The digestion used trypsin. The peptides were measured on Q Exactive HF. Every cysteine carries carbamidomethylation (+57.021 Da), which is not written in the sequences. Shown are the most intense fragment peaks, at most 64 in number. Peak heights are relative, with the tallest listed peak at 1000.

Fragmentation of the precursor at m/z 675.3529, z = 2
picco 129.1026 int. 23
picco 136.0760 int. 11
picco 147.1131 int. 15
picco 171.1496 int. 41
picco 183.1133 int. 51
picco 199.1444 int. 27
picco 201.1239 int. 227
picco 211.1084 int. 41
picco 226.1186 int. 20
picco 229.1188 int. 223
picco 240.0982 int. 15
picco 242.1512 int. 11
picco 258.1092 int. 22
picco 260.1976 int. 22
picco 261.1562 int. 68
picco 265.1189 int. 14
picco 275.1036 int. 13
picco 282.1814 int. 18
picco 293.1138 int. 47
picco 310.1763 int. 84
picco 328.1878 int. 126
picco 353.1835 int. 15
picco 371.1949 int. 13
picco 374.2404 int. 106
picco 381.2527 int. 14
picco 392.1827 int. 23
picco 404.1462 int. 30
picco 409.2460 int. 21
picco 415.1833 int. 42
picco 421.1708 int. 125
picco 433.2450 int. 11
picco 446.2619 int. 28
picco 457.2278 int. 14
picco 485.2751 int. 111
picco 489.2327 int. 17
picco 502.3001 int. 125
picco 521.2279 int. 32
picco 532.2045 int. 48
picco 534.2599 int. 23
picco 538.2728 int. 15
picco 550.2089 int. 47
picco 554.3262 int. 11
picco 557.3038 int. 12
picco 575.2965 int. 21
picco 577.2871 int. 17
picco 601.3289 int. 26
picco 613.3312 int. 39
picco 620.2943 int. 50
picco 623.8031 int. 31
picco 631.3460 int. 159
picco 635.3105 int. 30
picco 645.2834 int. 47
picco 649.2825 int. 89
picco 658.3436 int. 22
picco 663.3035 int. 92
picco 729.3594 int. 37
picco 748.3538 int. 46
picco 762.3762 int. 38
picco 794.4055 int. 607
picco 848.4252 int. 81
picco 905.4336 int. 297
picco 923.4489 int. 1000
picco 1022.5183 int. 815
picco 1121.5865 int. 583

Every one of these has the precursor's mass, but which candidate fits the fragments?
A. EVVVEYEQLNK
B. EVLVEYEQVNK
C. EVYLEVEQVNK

EVVVEYEQLNK (A). b and y ions matched: 11 for A, 4 for B and 5 for C.

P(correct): 0.99
Peak labels: 129.1026 = y1-H2O, 136.0760 = immonium Y, 147.1131 = y1, 171.1496 = internal VV-CO, 199.1444 = internal VV, 201.1239 = a2, 211.1084 = b2-H2O, 229.1188 = b2, 240.0982 = internal EQ-H2O, 242.1512 = internal QL, 258.1092 = internal EQ, 261.1562 = y2, 265.1189 = internal EY-CO, 275.1036 = internal EY-H2O, 293.1138 = internal EY, 310.1763 = b3-H2O, 328.1878 = b3, 353.1835 = internal EQL-H2O, 371.1949 = internal EQL, 374.2404 = y3, 392.1827 = internal VEY, 409.2460 = b4-H2O, 421.1708 = internal YEQ, 485.2751 = y4-NH3, 502.3001 = y4, 521.2279 = internal VEYE, 534.2599 = internal YEQL, 613.3312 = y5-H2O, 631.3460 = y5, 794.4055 = y6, 905.4336 = y7-H2O, 923.4489 = y7, 1022.5183 = y8, 1121.5865 = y9